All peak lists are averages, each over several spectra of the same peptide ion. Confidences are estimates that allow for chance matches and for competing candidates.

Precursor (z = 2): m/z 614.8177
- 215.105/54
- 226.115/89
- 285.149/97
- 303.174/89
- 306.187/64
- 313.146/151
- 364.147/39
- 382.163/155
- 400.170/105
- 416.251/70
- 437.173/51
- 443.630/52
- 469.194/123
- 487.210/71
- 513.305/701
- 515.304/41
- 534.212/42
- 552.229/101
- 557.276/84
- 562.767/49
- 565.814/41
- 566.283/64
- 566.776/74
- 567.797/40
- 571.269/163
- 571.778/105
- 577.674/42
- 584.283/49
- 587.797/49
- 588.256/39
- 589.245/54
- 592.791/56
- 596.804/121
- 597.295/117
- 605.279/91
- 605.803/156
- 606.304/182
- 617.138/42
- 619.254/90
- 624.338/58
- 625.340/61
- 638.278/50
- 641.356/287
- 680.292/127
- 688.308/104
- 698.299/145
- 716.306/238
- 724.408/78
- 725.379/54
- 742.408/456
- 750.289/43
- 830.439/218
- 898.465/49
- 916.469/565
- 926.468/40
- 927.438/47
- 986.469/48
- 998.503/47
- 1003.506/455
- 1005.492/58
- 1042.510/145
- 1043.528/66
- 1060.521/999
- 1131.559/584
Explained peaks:
303.17,y3
416.25,y4
513.31,y5
641.36,y6
742.41,y7
916.47,y9
1003.51,y10
1060.52,y11
1131.56,y12
566.28,y12^2+
226.12,b3
313.15,b4
400.17,b5
487.21,b6
588.26,b7
716.31,b8
926.47,b10
215.11,y2-17
624.34,y6-17
724.41,y7-18
725.38,y7-17
898.47,y9-18
986.47,y10-17
1042.51,y11-18
557.28,y12-18^2+
382.16,b5-18
469.19,b6-18
698.30,b8-18
285.15,a4
688.31,a8
605.80,p-18^2+
606.30,p-17^2+
566.78,y12^2+ 13C
1043.53,y11-18 13C
Putative peptide: PAGSSSTQPLAGR
Assignment confidence: 0.99
Molecular formula: C50H85N17O19; Share of listed intensity explained: 76%; Cleavages seen: 10 of 12; Residues whose order the peaks leave open: A11-R13

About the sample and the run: Sample organism: Zea mays. Frag. method: CID.